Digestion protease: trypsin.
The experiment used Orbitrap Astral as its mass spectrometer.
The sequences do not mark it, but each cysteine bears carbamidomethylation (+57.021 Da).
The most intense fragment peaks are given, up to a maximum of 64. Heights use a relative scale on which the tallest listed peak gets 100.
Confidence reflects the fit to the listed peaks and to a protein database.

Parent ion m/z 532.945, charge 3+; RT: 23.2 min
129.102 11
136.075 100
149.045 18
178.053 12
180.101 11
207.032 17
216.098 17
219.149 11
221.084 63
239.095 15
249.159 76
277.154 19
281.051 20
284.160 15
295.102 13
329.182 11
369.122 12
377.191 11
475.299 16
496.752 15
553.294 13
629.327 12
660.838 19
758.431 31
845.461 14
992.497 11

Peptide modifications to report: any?
Yes, report oxidation on M6.

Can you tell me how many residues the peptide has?
13 residues in total.

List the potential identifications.
YLNTIM[Oxidation]SPWATKR (firm)

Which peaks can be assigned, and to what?
m/z 136.08: Y immonium
m/z 216.10: internal NT
m/z 249.16: a(2)
m/z 277.15: b(2)
m/z 329.18: internal LNT
m/z 475.30: y(4)
m/z 496.75: y(8)^2+
m/z 553.29: y(9)^2+
m/z 660.84: y(11)^2+
m/z 758.43: y(6)
m/z 845.46: y(7)
m/z 992.50: y(8)

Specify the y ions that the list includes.
y4, y6, y7, y8, y9 and y11.